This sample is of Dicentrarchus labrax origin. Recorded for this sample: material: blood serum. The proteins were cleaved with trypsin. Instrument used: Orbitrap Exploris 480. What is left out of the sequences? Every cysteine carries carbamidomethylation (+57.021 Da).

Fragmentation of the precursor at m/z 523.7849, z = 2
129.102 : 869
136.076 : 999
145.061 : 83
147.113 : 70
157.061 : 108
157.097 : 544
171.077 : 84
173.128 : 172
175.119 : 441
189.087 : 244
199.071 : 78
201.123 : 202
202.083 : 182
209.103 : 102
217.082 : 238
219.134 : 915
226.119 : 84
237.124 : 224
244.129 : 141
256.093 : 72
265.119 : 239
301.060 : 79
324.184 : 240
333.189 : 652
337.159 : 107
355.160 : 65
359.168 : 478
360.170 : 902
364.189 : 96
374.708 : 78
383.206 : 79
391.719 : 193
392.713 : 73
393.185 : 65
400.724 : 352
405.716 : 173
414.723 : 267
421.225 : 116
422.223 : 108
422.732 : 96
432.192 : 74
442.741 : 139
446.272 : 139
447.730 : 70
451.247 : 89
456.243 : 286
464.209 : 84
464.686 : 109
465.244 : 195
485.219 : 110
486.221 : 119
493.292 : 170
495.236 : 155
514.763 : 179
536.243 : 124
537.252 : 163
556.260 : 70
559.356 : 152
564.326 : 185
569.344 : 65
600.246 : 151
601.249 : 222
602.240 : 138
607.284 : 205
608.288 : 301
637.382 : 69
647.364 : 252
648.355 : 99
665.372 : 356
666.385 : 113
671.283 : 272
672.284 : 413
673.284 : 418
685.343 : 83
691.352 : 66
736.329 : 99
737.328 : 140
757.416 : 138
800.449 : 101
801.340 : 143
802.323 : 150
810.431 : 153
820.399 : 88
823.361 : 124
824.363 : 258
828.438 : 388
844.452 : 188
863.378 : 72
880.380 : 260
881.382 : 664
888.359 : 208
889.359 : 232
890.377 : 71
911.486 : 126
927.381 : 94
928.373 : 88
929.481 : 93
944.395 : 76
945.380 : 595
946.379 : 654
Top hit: KVQHATYTV
Confidence in the match: 98%
Other candidates: none
Chemical formula: C47H75N13O14 | Monoisotopic mass: 1045.5556 Da | Precursor error: -0.4 ppm | Intensity explained: 29% | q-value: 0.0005 | Protein: Proteoglycan 4b (prg4b, A0A8C4IS11) | Position in protein: 642-650 | Organism: Dicentrarchus labrax | Neutral mass: 1045.555 Da
Peak labels: {"136.076": "imm. Y", "201.123": "y2-H2O", "219.134": "y2", "324.184": "b6-H2O^2", "333.189": "b6^2", "337.159": "int QHA", "364.189": "y3-H2O", "405.716": "b7-H2O^2", "414.723": "b7^2", "456.243": "b8-H2O^2", "465.244": "b8^2", "493.292": "b4", "564.326": "b5", "637.382": "a6", "647.364": "b6-H2O", "648.355": "b6-NH3", "665.372": "b6", "691.352": "y6", "810.431": "b7-H2O", "828.438": "b7", "911.486": "b8-H2O", "929.481": "b8"}